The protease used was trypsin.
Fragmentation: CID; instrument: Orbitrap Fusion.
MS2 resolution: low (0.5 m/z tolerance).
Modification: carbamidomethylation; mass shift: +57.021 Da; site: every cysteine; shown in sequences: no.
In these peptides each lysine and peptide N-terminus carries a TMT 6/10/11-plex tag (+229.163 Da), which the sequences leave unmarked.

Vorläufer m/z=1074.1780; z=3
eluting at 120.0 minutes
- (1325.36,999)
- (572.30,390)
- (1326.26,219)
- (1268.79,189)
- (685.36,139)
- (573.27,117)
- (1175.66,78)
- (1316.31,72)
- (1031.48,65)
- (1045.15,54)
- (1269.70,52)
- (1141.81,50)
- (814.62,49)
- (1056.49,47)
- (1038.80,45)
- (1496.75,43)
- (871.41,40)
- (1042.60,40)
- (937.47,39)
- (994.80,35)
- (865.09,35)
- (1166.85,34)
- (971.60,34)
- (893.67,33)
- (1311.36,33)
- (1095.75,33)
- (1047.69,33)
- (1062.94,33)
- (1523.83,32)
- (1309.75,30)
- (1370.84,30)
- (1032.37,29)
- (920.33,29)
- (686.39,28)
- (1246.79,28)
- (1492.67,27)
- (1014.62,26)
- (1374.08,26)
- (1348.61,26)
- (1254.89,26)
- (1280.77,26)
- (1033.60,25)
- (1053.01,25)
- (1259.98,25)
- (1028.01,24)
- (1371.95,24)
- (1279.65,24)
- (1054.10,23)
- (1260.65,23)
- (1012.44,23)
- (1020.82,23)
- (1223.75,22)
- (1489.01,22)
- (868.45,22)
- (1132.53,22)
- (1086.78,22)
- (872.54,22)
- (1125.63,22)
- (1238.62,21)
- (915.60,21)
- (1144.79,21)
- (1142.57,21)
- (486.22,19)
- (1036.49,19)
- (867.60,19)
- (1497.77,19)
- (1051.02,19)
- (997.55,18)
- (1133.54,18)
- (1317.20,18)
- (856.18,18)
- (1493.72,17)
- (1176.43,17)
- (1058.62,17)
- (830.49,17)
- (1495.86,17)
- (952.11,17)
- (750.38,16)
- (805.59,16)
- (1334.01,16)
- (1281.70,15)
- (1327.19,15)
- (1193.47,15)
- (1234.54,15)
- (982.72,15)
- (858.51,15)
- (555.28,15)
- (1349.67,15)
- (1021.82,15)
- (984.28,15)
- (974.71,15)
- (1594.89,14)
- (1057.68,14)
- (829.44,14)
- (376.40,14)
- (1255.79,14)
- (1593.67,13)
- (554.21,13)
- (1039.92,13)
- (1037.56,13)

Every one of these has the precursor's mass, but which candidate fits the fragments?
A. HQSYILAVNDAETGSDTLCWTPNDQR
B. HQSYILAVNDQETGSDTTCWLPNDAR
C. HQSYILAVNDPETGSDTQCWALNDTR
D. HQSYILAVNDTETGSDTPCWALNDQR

B (HQSYILAVNDQETGSDTTCWLPNDAR). The number of matched b and y ions is 12 for A, 29 for B, 10 for C and 13 for D.

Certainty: confident, 99%
Labelled peaks: y5 572.30 | y5 13C 573.27 | y6 685.36 | y6 13C 686.39 | b13(2+) 865.09 | y7 871.41 | y7 13C 872.54 | b14(2+) 893.67 | b6 971.60 | y8 1031.48 | y8 13C 1032.37 | b7 1042.60 | b17(2+) 1045.15 | b18(2+) 1095.75 | y20(2+) 1125.63 | y9 1132.53 | y9 13C 1133.54 | b8 1141.81 | b19(2+) 1175.66 | b20(2+) 1268.79 | b21(2+) 1325.36 | y11 1348.61 | y11 13C 1349.67 | b10 1370.84 | b10 13C 1371.95 | y13 1492.67 | y13 13C 1493.72 | b25(2+) 1523.83 | y14 1593.67